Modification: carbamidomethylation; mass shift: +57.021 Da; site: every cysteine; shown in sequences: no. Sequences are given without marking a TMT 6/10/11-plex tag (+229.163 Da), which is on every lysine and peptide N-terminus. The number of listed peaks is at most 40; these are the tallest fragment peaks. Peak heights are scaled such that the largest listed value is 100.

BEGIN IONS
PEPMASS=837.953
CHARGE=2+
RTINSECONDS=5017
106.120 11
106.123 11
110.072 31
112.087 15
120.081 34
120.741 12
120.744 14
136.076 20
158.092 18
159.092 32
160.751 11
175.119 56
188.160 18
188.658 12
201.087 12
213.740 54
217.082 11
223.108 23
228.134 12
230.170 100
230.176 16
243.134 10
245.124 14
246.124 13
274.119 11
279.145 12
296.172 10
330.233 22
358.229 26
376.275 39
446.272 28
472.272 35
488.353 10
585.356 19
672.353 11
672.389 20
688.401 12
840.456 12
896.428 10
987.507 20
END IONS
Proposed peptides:
1. QNISWEIEALSR (firm)
Chemical formula: C71[13C]4H120N19[15N]O23; Calculated mass: 1673.8940 Da; Explained intensity: 50%; Bonds covered: 7 of 11; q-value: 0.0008; Protein match: SD25546p (SMC6, Q9VCB8); Protein positions: 508-519; Order not fixed by the main ion series: W5-E6, I7-E8, A9-S11
What each peak is: [(112.087, "R-NH3 immonium"), (158.092, "y1-NH3"), (159.092, "W immonium"), (175.119, "y1"), (230.170, "tag ion"), (245.124, "y2-NH3"), (330.233, "a1"), (358.229, "b1"), (446.272, "y4"), (472.272, "b2"), (585.356, "b3"), (672.389, "b4"), (688.401, "y6"), (840.456, "b5-H2O"), (987.507, "b6")]

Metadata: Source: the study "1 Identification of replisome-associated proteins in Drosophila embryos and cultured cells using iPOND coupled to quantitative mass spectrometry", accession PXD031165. The specimen is from Drosophila melanogaster. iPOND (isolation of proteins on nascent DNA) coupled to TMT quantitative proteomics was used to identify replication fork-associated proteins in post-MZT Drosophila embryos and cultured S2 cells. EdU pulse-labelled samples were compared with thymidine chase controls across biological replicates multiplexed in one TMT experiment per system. The sample: material: whole embryos; time: 3-5 h after egg laying (post-MZT); extract: iPOND streptavidin pull-down of EdU-labelled nascent chromatin; multiplexed conditions: EdU pulse and thymidine chase replicates. Digestion protease: trypsin. Fragmentation was carried out by HCD.